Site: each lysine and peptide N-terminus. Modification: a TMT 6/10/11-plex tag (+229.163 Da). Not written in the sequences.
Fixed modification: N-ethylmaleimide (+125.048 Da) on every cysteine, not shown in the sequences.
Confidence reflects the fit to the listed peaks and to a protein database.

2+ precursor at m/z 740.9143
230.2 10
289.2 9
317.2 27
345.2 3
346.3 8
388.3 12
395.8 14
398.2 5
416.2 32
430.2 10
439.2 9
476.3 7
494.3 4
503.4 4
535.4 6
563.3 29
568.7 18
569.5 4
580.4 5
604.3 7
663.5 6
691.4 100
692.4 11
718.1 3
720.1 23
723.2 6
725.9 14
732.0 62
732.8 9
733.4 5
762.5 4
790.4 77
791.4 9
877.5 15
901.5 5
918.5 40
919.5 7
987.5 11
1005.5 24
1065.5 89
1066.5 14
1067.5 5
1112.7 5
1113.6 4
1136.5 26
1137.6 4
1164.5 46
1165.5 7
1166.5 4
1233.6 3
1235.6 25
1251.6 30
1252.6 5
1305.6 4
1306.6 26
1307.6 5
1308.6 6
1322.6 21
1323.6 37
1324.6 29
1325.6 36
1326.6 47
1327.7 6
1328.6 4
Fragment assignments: {"b4+ or y6+": 691.4, "y9+": 1065.5, "y7+": 790.4, "precursor-H2O++": 732.0, "y10+": 1164.5, "y8+": 918.5, "b2+": 416.2, "b3+": 563.3, "b1+": 317.2, "b8+": 1136.5, "b10+": 1306.6, "b9+": 1235.6, "b7+": 1005.5, "b6+": 877.5, "y9+ isotope": 1066.5, "y7++": 395.8, "a2+": 388.3, "b7-H2O+": 987.5, "y7+ isotope": 791.4, "a1+": 289.2, "y6++": 346.3, "y10+ isotope": 1165.5, "y8+ isotope": 919.5, "y4+": 476.3, "y5+": 604.3, "a3+": 535.4, "a4+": 663.5, "b10+ isotope": 1307.6, "y8-NH3+": 901.5, "b2-H2O+": 398.2, "a5+": 762.5, "b8+ isotope": 1137.6, "y3+": 345.2}
ID: SVFQVSQMVAR
How sure: 99%
Modifications: only the fixed ones
Monoisotopic mass: 1479.8071 Da
Error: +4.7 ppm
Matched intensity: 67%
Source protein: Carbonyl reductase [NADPH] 2 (Cbr2, P08074)
Precursor neutral mass: 1479.814 Da
Residues the ladder does not order: none

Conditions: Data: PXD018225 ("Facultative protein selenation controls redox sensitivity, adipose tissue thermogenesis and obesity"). The sample derives from Mus musculus. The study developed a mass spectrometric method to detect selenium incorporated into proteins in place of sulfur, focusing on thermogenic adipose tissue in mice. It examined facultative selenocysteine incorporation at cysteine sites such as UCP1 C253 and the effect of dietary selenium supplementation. The digestion used trypsin. MS2 spectra: CID, acquired on LTQ Orbitrap Velos. The fragment scans are low resolution (about ±0.5 m/z).